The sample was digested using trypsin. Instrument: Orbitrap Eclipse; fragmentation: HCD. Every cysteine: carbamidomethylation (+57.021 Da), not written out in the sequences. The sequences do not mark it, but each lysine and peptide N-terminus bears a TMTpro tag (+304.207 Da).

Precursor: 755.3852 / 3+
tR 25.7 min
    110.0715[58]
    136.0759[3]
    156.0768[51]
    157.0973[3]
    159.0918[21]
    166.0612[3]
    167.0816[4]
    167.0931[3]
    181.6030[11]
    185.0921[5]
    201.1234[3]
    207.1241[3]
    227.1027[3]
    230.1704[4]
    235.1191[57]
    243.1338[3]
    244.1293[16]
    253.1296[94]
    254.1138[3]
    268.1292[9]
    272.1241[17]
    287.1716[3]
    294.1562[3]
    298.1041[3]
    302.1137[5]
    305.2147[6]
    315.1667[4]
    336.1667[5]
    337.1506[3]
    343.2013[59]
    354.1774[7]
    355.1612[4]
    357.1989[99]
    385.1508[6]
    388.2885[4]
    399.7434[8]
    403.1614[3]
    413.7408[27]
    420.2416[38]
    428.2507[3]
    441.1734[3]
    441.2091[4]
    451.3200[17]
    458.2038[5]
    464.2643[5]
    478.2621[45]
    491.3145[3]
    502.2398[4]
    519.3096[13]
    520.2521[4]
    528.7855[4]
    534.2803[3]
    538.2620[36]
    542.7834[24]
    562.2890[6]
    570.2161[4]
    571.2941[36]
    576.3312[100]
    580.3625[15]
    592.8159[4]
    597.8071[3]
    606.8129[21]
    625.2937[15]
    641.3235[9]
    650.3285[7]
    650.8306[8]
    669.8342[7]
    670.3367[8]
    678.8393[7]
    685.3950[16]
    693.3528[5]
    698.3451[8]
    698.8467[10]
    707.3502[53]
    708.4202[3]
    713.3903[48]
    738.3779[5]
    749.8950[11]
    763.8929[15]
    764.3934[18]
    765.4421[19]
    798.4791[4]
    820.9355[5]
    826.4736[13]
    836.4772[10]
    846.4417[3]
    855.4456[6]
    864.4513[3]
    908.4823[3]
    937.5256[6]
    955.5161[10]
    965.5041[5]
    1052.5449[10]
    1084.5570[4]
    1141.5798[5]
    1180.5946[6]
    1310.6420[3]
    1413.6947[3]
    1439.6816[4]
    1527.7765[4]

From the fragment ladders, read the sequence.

Given a precursor m/z of 755.3852 and a charge of 3+, the neutral mass equals 2263.134 Da.

y series | from C-terminus | start H2O + H+ (19.018):
y1 156.0768: +137.0590 = H
y2 253.1296: +97.0528 = P
y3 354.1774: +101.0478 = T
y4 441.2091: +87.0317 = S
y5 538.2620: +97.0529 = P
y6 625.2937: +87.0317 = S
y7 738.3779: +113.0842 = L/I
y9 908.4823: +170.1044 = perhaps A + V, or G + L/I (order unknown)
y10 965.5041: +57.0218 = G
y11 1052.5449: +87.0408 = S
y 1180.5946: +128.0497 = perhaps Q, or A + G (order unknown)
The last y ion falls 1083.55 short of MH+, which corresponds to unidentified residues

b series (read from the N-terminus; start 1.007, a proton):
b1 420.2416: +419.2343 = D with the terminal +304.21
b2 519.3096: +99.0680 = V
b3 576.3312: +57.0216 = G
b4 713.3903: +137.0591 = H
b5 826.4736: +113.0833 = L/I
b6 955.5161: +129.0425 = E
b7 1084.5570: +129.0409 = E
b8 1141.5798: +57.0228 = G
b 1413.6947: +272.1149 = unidentified residues

Joining the ladders at b 1141.5798 and y 1052.5449: 71.02 = A
Joining the ladders at b 1413.6947 and y 908.4823: 57.03 = G
Joining the ladders at b 1413.6947 and y 738.3779: 113.08 = L/I

Answer: the peptide is DVGHLEEGASGGLLSPSTPH, with calculated mass 2263.141 Da. Note that the steps do not separate L from I.

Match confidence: high
Matched peaks: 156.0768 y_1 | 253.1296 y_2 | 354.1774 y_3 | 441.2091 y_4 | 538.2620 y_5 | 625.2937 y_6 | 738.3779 y_7 | 908.4823 y_9 | 965.5041 y_10 | 1052.5449 y_11 | 562.2890 y_12(2+) | 1180.5946 y_13 | 420.2416 b_1 | 519.3096 b_2 | 576.3312 b_3 | 713.3903 b_4 | 357.1989 b_4(2+) | 826.4736 b_5 | 413.7408 b_5(2+) | 955.5161 b_6 | 478.2621 b_6(2+) | 1084.5570 b_7 | 542.7834 b_7(2+) | 1141.5798 b_8 | 571.2941 b_8(2+) | 606.8129 b_9(2+) | 650.3285 b_10(2+) | 678.8393 b_11(2+) | 1413.6947 b_12 | 707.3502 b_12(2+) | 763.8929 b_13(2+) | 235.1191 y_2-18 | 336.1667 y_3-18 | 520.2521 y_5-18 | 597.8071 b_9-18(2+) | 641.3235 b_10-18(2+) | 669.8342 b_11-18(2+) | 698.3451 b_12-18(2+) | 491.3145 a_2 | 685.3950 a_4 | 798.4791 a_5 | 157.0973 internal-VG | 167.0816 internal-SP-18 | 185.0921 internal-SP | 201.1234 internal-LS | 243.1338 internal-LE | 254.1138 internal-SPS-18 | 272.1241 internal-SPS | 294.1562 internal-VGH | 315.1667 internal-SGGL | 110.0715 Imm-H | 305.2147 tag ion | 650.8306 b_10(2+)+i | 670.3367 b_11-18(2+)+i | 698.8467 b_12-18(2+)+i | 764.3934 b_13(2+)+i